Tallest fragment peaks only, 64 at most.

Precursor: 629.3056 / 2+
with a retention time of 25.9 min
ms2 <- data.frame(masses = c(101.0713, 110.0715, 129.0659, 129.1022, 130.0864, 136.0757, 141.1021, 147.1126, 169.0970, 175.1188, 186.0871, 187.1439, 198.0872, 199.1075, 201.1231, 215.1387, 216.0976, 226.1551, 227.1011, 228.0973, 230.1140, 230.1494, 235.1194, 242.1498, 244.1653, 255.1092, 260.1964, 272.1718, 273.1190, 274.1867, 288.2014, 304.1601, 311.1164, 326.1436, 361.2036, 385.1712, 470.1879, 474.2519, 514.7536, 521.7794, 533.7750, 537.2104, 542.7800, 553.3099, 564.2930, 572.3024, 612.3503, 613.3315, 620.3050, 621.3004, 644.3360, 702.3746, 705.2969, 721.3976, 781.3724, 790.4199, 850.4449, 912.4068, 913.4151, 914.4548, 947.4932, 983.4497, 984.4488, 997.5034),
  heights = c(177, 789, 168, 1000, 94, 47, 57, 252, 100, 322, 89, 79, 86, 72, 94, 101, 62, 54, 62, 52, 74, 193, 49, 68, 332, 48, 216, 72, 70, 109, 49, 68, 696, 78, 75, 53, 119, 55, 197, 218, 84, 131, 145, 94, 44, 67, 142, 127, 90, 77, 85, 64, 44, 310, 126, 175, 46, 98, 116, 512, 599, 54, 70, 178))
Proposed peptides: {"[Acetyl]-MHPEPAPPPSR": 0.99}
Modifications: acetylation on the N-terminus | Calculated mass: 1256.5972 Da | Precursor mass error: -0.4 ppm | Bond coverage: 6 of 10 | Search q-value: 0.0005 | Organism: Homo sapiens | Neutral mass: 1256.597 Da | Residues whose order the peaks leave open: P5-A6, P7-S10
Fragment matches: {"Imm-H": 110.0715, "y1": 175.1188, "y6-NH3 2+": 304.1601, "b2": 311.1164, "y7 2+": 361.2036, "y9 2+": 474.2519, "y10-H2O 2+": 533.7750, "b4": 537.2104, "y10 2+": 542.7800, "y5": 553.3099, "p-H2O 2+": 620.3050, "b6": 705.2969, "y7": 721.3976, "y8": 850.4449, "y9": 947.4932}

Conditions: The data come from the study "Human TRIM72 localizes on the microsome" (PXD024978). The sample analysed here came from Homo sapiens. Experimental condition: strain: HEK293T; material: TRIM72-bound microvesicle fraction (size exclusion chromatography); genotype: overexpression of 2xStrep-tagged human TRIM72; time: 48 h after transfection; extract: streptactin affinity purification and size exclusion fraction, FASP digest. Enzyme used for proteolysis: trypsin. Tandem mass spectra were obtained on Q Exactive by means of HCD fragmentation.